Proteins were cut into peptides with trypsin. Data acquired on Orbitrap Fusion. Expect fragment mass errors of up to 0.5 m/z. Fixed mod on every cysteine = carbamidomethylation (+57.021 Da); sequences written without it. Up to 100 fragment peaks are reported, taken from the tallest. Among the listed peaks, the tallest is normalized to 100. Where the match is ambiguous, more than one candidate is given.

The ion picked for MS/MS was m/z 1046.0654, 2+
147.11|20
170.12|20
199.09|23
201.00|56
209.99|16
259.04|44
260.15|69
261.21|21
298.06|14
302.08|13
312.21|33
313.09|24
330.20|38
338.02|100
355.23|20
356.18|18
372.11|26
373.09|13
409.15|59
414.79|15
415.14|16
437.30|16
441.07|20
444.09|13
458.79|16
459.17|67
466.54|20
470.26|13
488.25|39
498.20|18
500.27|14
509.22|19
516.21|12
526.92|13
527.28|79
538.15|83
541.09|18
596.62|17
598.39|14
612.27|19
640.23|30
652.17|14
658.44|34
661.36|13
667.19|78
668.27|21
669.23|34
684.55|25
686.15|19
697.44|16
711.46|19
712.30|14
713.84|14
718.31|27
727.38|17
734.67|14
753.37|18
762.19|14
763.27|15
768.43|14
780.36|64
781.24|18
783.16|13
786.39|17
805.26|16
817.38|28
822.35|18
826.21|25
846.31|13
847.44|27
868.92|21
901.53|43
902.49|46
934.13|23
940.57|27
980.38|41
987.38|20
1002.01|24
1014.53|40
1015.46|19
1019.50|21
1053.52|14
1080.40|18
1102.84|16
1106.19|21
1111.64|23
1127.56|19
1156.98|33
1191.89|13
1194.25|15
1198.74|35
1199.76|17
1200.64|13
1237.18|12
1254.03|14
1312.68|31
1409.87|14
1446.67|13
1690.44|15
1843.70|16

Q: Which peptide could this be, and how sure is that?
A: [-17.0265]-QPEAEEIIAILDQGIIDIK
Match probability: 98%

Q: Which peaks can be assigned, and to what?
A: 338.02: b3+ | 538.15: b5+ | 667.19: b6+ | 260.15: y2+ | 780.36: b7+ | 409.15: b4+ | 901.53: y8+ | 1014.53: y9+ | 488.25: y4+ | 1198.74: y11+ | 658.44: y6+ | 668.27: b6+ iso1 | 147.11: y1+ | 1127.56: y10+ | 1015.46: y9+ iso1 | 781.24: b7+ iso1 | 1199.76: y11+ iso1 | 786.39: y7+ | 763.27: b7-NH3+ | 762.19: b7-H2O+ | 768.43: y7-H2O+ or y14-H2O++ | 470.26: y4-H2O+

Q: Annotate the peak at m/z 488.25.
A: m/z 488.25, ion y4+, the last 4 residues (IDIK), charge 1+.

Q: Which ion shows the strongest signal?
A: The peak at m/z 338.02 comes from b3+, that is, the first 3 residues (QPE), charge 1+.

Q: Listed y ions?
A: y1, y2, y4, y6, y7, y8, y9, y10 and y11.

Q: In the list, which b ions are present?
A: b3, b4, b5, b6 and b7.